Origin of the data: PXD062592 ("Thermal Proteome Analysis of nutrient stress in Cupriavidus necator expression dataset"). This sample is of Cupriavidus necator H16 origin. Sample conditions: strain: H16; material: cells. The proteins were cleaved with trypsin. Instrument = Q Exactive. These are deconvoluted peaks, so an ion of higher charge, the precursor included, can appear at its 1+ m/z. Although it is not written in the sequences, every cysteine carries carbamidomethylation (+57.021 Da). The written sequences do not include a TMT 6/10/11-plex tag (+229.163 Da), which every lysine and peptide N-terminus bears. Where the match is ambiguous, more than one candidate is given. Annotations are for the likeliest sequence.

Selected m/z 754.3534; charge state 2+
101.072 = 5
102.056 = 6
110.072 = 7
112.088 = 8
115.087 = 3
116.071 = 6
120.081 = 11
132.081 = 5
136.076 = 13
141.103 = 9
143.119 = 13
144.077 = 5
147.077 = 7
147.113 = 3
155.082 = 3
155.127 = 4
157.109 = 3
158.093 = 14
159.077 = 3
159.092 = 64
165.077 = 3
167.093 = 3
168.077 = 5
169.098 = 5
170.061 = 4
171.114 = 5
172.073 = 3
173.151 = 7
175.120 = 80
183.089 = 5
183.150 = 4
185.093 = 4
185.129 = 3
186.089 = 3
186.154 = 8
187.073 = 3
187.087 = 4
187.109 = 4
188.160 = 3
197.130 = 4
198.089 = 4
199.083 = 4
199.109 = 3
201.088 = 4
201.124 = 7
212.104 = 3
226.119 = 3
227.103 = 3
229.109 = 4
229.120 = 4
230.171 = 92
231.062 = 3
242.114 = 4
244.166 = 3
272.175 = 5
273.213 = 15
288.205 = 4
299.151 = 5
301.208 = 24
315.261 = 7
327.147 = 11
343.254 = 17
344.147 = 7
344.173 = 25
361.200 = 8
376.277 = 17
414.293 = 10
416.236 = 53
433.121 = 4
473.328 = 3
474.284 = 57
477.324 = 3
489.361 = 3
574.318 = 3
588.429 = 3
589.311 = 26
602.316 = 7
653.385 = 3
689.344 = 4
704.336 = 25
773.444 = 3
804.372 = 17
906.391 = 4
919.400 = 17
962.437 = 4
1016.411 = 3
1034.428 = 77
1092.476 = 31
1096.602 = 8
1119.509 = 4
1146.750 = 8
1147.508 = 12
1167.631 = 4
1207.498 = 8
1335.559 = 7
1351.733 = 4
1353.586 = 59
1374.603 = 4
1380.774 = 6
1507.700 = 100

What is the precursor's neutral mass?
1506.692 Da. Working: subtract the proton mass 1.00728 from the m/z, then multiply by 2.

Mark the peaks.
{"y(1) +R": 175.120, "y(2) +W": 361.200, "y(3) +I": 474.284, "y(4) +D": 589.311, "y(5) +D": 704.336, "y(7) +SD": 906.391, "y(8) +W": 1092.476, "y(9) +D": 1207.498, "b(1) +A": 301.208, "b(2) +D": 416.236, "b(3) +W": 602.316, "b(4) +S": 689.344, "b(5) +D": 804.372, "b(6) +D": 919.400, "b(7) +D": 1034.428, "b(8) +I": 1147.508, "y(1)-H2O": 157.109, "y(1)-NH3": 158.093, "y(2)-NH3": 344.173, "b(7)-H2O": 1016.411, "a(1)": 273.213, "a(3)": 574.318, "a(8)": 1119.509, "p": 1507.700, "internal DI-CO": 201.124, "internal DI": 229.120, "internal DD": 231.062, "internal DDI": 344.147, "internal SDDD": 433.121, "R-NH3 immonium": 112.088, "W immonium": 159.092, "cleaved tag": 230.171}

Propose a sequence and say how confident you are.
1. ADWSDDDIWR - 0.99

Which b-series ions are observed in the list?
b1, b2, b3, b4, b5, b6, b7 and b8.

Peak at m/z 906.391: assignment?
m/z 906.391 is assigned as y(7), that is, the last 7 residues (SDDDIWR), charge 1+.

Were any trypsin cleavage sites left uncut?
None present.

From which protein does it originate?
Pyruvate dehydrogenase E1 component (pdhA, Q59097), residues 355 to 364.